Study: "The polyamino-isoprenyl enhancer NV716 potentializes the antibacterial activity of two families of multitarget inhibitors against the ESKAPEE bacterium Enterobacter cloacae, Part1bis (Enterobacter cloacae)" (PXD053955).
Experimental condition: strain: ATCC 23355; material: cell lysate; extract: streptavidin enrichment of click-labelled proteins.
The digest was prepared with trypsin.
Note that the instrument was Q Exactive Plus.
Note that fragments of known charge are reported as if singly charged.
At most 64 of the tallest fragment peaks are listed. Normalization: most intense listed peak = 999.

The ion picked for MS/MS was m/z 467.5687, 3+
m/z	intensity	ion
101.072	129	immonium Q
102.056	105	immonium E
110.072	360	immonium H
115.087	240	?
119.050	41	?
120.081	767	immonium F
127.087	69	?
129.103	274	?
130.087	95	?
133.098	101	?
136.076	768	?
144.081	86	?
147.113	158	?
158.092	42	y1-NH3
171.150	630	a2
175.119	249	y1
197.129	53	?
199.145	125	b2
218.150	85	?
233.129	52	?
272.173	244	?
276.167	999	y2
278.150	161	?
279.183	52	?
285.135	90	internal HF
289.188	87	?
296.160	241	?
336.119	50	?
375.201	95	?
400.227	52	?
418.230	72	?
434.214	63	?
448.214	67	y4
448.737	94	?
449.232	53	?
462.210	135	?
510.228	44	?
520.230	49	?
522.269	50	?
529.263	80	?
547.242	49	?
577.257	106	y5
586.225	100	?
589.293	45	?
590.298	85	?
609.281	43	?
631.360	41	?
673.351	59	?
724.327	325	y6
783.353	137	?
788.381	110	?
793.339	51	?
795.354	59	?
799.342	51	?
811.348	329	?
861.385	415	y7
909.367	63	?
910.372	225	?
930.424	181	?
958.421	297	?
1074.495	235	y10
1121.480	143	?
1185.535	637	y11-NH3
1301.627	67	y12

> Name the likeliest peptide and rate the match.
VVQGGVHFEGDTR
Estimated probability: 0.99
Not ruled out: none found

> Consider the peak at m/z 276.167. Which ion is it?
The ion observed at m/z 276.167 is y2. It represents the last 2 residues (TR), charge 1+.

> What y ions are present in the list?
y1, y2, y4, y5, y6, y7, y10 and y12.

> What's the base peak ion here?
Identity of m/z 276.167: y2 - the last 2 residues (TR), charge 1+.